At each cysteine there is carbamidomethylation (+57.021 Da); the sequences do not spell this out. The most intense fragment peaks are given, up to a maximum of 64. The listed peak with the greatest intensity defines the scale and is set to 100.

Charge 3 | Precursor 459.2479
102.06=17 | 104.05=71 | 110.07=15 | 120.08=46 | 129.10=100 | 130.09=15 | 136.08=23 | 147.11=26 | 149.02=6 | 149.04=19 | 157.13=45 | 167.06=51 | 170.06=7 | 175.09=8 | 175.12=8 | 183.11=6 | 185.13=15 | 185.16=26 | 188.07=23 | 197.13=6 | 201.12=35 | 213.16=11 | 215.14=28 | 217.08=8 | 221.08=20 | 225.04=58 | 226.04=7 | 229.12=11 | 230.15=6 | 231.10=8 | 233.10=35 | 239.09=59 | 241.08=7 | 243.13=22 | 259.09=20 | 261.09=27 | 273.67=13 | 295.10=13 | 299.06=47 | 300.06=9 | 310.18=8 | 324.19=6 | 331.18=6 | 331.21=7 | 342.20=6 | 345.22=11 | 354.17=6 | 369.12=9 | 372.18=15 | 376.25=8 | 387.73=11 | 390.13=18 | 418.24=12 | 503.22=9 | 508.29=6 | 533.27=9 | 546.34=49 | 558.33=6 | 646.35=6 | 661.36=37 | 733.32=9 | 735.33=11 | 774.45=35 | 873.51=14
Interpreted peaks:
| m/z | ion |
|---|---|
| 147.11 | y1 +K |
| 546.34 | y5 |
| 273.67 | y5^2 |
| 661.36 | y6 +D |
| 331.18 | y6^2 |
| 774.45 | y7 +L |
| 387.73 | y7^2 |
| 873.51 | y8 +V |
| 558.33 | y10^2 +EL |
| 261.09 | b2 +ME |
| 390.13 | b3 +E |
| 503.22 | b4 +L |
| 129.10 | y1-H2O |
| 130.09 | y1-NH3 |
| 233.10 | a2 |
| 324.19 | ELV-H2O internal |
| 342.20 | ELV internal |
| 354.17 | EEL-H2O internal |
| 372.18 | EEL internal |
| 102.06 | E immonium |
| 104.05 | M immonium |
Best match: MEELVLDSGVRK (secure)
Elemental formula: C58H102N16O20S; Precursor error: +3.0 ppm; Share of listed intensity explained: 41%; Backbone bonds with an ion: 7 of 11; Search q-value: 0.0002; Observed mass: 1374.722 Da; Order not shown by the fragments: M1-E2, S8-R11

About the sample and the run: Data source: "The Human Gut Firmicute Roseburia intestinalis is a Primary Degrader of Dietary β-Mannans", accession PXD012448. The sample was obtained from Roseburia intestinalis L1-82. Experimental condition: strain: L1-82; genome: PRJNA30005; medium: YCFA with 0.5% acetylated galactoglucomannan; time: mid-exponential phase. The proteins had been digested by trypsin. Instrument = Q Exactive; fragmentation = HCD.